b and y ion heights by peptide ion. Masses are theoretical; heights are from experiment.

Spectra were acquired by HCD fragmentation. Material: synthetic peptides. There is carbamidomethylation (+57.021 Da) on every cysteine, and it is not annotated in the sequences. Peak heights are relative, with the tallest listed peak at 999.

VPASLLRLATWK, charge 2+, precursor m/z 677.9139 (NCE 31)
147.113	110	y1
197.128	70	b2
268.166	40	b3
333.192	120	y2
355.198	20	b4
434.240	60	y3
468.282	10	b5
505.277	20	y4
511.821	20	b10^2
544.335	30	y9^2
579.853	30	y10^2
604.861	10	b11^2
618.361	20	y5
628.380	999	y11^2
737.467	20	b7
774.462	30	y6
850.551	10	b8
887.546	50	y7
921.588	60	b9
1000.630	30	y8
1022.636	90	b10
1087.662	70	y9
1158.699	120	y10
1208.715	60	b11
1255.752	40	y11

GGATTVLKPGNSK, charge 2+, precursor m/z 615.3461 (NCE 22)
147.113	70	y1
186.087	80	b3
234.145	90	y2
287.135	200	b4
388.183	150	b5
421.758	20	y8^2
472.282	270	y9^2
487.251	330	b6
502.262	969	y5
522.806	509	y10^2
542.293	20	b12^2
558.325	190	y11^2
586.835	50	y12^2
600.335	390	b7
630.357	689	y6
728.430	150	b8
743.441	999	y7
825.483	30	b9
842.509	390	y8
882.504	20	b10
943.557	310	y9
996.547	60	b11
1044.605	50	y10
1083.579	70	b12

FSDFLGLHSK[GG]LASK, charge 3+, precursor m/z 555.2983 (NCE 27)
147.113	20	y1
234.145	40	y2
235.108	190	b2
305.182	20	y3
350.135	90	b3
418.266	10	y4
442.751	40	y7^2
497.203	10	b4
499.293	20	y8^2
527.804	160	y9^2
584.346	190	y10^2
657.880	280	y11^2
660.404	10	y5
715.394	909	y12^2
747.436	60	y6
758.910	999	y13^2
884.495	70	y7
1054.600	50	y9

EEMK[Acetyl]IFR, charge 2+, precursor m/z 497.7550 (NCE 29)
175.119	190	y1
259.092	140	b2
303.192	120	y4^2
322.187	779	y2
368.712	340	y5^2
435.271	999	y3
560.238	20	b4
605.377	589	y4
736.417	549	y5
865.460	40	y6

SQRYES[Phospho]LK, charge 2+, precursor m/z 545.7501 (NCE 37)
147.113	999	y1
216.098	160	b2
260.197	150	y2
372.199	270	b3
535.262	190	b4
664.305	330	b5

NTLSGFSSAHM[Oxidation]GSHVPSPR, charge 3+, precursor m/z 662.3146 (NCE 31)
175.119	30	y1
216.098	450	b2
272.172	50	y2
329.182	120	b3
346.696	10	y6^2
359.204	20	y3
416.214	40	b4
456.257	500	y4
492.240	30	y9^2
555.325	80	y5
560.769	110	y10^2
596.288	50	y11^2
620.304	10	b6
639.804	100	y12^2
683.320	300	y13^2
692.384	50	y6
707.336	20	b7
756.854	130	y14^2
779.416	20	y7
785.365	410	y15^2
828.881	999	y16^2
836.437	120	y8
885.423	390	y17^2
983.473	70	y9
1002.464	10	b10
1120.532	30	y10
1191.569	20	y11

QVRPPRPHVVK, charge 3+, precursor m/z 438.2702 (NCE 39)
147.113	490	y1
173.128	40	y3^2
228.134	30	b2
246.181	120	y2
367.725	80	b6^2
384.235	110	b3
465.288	50	y8^2
484.780	999	b8^2
534.315	240	b9^2
579.361	50	y5
734.442	40	b6
831.495	50	b7
832.515	30	y7